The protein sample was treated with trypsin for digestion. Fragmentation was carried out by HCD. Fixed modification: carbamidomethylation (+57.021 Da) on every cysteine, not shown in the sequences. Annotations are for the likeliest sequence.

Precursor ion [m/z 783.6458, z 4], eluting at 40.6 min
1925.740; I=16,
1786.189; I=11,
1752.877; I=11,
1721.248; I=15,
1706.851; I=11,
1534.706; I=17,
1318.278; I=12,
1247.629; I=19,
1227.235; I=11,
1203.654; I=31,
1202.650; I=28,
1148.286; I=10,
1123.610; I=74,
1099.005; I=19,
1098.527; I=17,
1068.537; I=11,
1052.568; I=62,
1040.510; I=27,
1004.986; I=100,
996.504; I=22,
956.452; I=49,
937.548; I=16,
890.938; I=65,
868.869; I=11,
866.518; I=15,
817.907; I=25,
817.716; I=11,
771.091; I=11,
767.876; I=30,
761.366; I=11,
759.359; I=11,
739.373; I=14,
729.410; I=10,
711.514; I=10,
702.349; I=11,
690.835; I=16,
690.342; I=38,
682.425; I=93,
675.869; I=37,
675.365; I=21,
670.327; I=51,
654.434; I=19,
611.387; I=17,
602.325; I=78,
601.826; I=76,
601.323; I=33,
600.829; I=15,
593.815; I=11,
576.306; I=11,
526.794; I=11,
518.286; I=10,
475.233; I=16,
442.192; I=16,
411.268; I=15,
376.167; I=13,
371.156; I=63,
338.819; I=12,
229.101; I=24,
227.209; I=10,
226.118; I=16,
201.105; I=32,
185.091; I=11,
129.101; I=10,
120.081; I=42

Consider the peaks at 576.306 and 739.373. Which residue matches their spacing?
A gap of 163.067 fits tyrosine (Y), residue mass 163.063.

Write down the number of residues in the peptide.
Length: 28 residues.

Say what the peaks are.
y17^2 (1004.986), b6 (682.425), b12-NH3^2 (602.325), b12-H2O^2 (601.826), b11 (1123.610), y15^2 (890.938), PSAD internal (371.156), b10 (1052.568), y17^3 (670.327), y16^2 (956.452), imm F (120.081), PM-CO internal (201.105), b12-NH3 (1203.654), y13^2 (767.876), b12-H2O (1202.650), y18^2 (1040.510), PM internal (229.101), y8 (996.504), a6 (654.434), b5 (611.387), y13 (1534.706), b9 (937.548), PSADA internal (442.192), b3 (411.268), b8 (866.518), y6 (739.373), PMF internal (376.167), PS internal (185.091), y5 (576.306), y13-NH3^2 (759.359), b10^2 (526.794), b20^2 (1068.537), y12^2 (702.349), b10-NH3^2 (518.286), y1-H2O (129.101)

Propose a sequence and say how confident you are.
(ac)-RVIISAPSADAPMFVMGVNHEKYDNSLK (prob. 99%)

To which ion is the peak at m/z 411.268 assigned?
m/z 411.268: b3, the first 3 residues (RVI), charge 1+.

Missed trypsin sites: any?
Missed after R1 and K22; count 2.